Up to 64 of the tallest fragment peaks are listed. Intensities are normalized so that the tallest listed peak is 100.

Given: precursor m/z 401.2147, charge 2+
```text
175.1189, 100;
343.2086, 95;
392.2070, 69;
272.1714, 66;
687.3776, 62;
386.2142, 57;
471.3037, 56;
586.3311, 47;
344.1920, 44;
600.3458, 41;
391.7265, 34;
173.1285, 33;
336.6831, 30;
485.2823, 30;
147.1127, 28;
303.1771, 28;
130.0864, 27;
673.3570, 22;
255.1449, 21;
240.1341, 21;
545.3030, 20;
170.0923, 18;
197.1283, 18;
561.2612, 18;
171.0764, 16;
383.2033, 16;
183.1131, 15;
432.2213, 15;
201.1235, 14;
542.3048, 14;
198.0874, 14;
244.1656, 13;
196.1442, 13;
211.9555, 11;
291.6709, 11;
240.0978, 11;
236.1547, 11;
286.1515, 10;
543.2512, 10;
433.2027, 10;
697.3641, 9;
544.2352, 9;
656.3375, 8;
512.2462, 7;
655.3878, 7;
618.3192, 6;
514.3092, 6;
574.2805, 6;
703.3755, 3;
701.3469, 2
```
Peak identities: 175.12 [y1], 272.17 [y2], 386.21 [y3], 485.28 [y4], 586.33 [y5], 673.36 [y6], 255.14 [y2-NH3], 656.34 [y6-NH3], 198.09 [b2-H2O], 512.25 [b5-H2O], 392.21 [parent-H2O++]
First choice: QSTVNPR (confidence 0.99)
PTMs: none
Calculated monoisotopic mass: 800.4141 Da
Intensity explained: 35%
Bonds covered: 6 of 6
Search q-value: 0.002
Species: Mus musculus
Neutral mass: 800.415 Da

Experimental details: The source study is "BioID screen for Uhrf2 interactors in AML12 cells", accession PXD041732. Source species: Mus musculus. Cells lysed in BioID buffer; biotinylated proteins captured on streptavidin Dynabeads, washed, on-bead trypsin digestion overnight; peptides in 3% acetonitrile/0.1% formic acid analysed by LC-MS/MS on a Q Exactive HF. Recorded for this sample: strain: AML12; material: hepatocyte cell line cells; genotype: doxycycline-inducible Uhrf2-BioID; treatment: doxycycline + MG-132; dose: doxycycline 10 ug/ml, MG-132 5 uM; medium: DMEM, 10% FBS, 1% penicillin/streptomycin, 50 uM biotin; extract: streptavidin pull-down of biotinylated proteins. Digestion: trypsin. Spectra were acquired on Q Exactive HF.